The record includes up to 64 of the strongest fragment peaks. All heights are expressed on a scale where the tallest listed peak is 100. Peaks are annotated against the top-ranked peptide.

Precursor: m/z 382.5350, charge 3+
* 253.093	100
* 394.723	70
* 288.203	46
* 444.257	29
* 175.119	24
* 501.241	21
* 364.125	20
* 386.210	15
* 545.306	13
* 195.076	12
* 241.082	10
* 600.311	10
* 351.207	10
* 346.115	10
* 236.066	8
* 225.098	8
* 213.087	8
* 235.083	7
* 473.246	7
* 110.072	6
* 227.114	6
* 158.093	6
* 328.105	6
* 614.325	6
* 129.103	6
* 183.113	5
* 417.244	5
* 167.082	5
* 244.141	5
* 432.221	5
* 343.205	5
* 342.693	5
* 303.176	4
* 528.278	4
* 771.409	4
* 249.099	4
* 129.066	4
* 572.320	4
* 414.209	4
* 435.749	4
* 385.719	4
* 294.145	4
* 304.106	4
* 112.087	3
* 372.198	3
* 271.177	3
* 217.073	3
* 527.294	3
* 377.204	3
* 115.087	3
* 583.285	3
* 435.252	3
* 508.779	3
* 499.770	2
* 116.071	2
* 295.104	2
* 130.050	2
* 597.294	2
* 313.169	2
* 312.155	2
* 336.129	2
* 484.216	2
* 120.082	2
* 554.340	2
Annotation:
112.09	R-17 immonium
158.09	y1-17
175.12	y1
241.08	b2-18
244.14	internal-SR
271.18	y2-17
288.20	y2
342.69	y5-17^2
351.21	y5^2
372.20	internal-SRQ
385.72	y6-18^2
386.21	y6-17^2
394.72	y6^2
414.21	internal-RQE
417.24	y3
435.25	y7-18^2
444.26	y7^2
499.77	y8-18^2
501.24	internal-SRQE
508.78	y8^2
527.29	y4-18
528.28	y4-17
545.31	y4
583.29	b5-18
771.41	y6-17
Peptide call: EEVSRQELR - 99%
PTMs: none
Elemental formula: C46H80N16O18
Precursor error: -0.4 ppm
Explained intensity: 50%
Backbone bonds with an ion: 8 of 8
Source protein: Transcriptional adapter 3 (TADA3, O75528)
Protein positions: 373-381
Species: Homo sapiens
Observed mass: 1144.583 Da
Order not shown by the fragments: none

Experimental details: Biological source: Homo sapiens. Protease for the digest: trypsin. Tandem mass spectra were obtained by HCD.